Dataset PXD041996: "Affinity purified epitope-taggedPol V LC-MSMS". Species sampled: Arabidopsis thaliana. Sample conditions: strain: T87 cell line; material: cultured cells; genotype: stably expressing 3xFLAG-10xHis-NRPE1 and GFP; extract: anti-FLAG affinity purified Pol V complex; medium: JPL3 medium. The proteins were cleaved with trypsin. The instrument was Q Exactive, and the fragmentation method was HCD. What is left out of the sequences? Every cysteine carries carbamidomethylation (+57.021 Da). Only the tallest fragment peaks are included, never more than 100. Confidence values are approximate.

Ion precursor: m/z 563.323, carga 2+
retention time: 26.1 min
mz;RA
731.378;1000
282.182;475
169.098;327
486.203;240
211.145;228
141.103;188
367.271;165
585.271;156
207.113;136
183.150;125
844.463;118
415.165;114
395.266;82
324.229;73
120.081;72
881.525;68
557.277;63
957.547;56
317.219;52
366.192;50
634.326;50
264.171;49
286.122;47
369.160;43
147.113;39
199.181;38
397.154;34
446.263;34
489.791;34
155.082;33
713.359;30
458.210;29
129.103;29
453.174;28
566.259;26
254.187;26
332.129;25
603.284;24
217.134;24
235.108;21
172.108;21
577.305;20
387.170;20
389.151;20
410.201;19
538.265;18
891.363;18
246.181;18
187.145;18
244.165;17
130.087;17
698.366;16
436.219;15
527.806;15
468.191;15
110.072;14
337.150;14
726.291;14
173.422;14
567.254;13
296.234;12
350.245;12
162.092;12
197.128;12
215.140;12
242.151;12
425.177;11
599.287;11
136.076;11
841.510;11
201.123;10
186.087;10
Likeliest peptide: APLIPGMEAVK
P(correct): 99%
Alternatives: none close
Calculated mass: 1124.6264 Da
Explained intensity: 79%
Bond coverage: 10 of 10
Precursor neutral mass: 1124.631 Da
Stretches of unproven order: none
Annotated peaks: 147.113 = y1, 246.181 = y2, 317.219 = y3, 446.263 = y4, 577.305 = y5, 634.326 = y6, 731.378 = y7, 366.192 = y7^2+, 844.463 = y8, 957.547 = y9, 527.806 = y10^2+, 169.098 = b2, 282.182 = b3, 395.266 = b4, 129.103 = y1-H2O, 130.087 = y1-NH3, 264.171 = b3-H2O, 141.103 = a2, 254.187 = a3, 367.271 = a4, 155.082 = internal PG, 183.150 = internal PL-CO, 211.145 = internal PL, 286.122 = internal PGM, 324.229 = internal PLI, 332.129 = internal MEA, 389.151 = internal GMEA, 415.165 = internal PGME, 486.203 = internal PGMEA, 585.271 = internal PGMEAV